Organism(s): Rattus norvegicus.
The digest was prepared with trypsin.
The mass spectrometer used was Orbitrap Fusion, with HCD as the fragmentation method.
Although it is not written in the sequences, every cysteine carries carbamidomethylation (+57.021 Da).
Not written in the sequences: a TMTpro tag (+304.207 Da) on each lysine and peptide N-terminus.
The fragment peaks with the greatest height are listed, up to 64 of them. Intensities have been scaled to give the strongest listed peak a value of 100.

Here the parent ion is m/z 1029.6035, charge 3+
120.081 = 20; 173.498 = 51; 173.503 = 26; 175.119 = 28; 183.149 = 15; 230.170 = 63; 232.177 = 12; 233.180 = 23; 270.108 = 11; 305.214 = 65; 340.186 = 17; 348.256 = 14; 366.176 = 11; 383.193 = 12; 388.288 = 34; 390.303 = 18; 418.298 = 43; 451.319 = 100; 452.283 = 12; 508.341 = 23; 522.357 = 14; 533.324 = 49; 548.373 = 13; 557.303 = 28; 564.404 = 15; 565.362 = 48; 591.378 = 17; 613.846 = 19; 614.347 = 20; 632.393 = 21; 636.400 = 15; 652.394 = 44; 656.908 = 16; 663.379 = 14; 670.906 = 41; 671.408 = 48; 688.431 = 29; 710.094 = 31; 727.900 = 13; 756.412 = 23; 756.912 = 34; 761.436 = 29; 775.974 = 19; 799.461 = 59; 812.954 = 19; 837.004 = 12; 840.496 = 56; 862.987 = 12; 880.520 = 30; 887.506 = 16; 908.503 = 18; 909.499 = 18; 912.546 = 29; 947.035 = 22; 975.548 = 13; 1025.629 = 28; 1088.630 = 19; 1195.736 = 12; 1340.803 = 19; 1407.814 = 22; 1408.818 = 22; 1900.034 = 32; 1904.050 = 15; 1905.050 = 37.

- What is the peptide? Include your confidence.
  LDVEFKPLEPDGILLFSGGK [0.99]

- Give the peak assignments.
  120.081,F immonium
270.108,int. PDG
305.214,whole tag
340.186,int. PLE
383.193,int. PDGI
390.303,a1
418.298,b1
451.319,y1
508.341,y2
533.324,b2
565.362,y3
632.393,b3
652.394,y4
670.906,b6²⁺
671.408,b6²⁺ M+1
761.436,b4
775.974,b8²⁺
799.461,y5
840.496,b9²⁺
908.503,b5
909.499,b5 M+1
912.546,y6
1025.629,y7
1195.736,y9
1340.803,b6
1407.814,y11
1408.818,y11 M+1

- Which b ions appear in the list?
  b1, b2, b3, b4, b5, b6, b8 and b9.

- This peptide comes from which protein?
  Heparan sulfate proteoglycan 2 (Hspg2, F1LTJ5), residues 3971 to 3990 (other genes whose proteins hold it: 1).

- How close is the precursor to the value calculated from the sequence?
  theoretical_mz=1029.6034; error=+0.1 ppm.

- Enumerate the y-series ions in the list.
  y1, y2, y3, y4, y5, y6, y7, y9 and y11.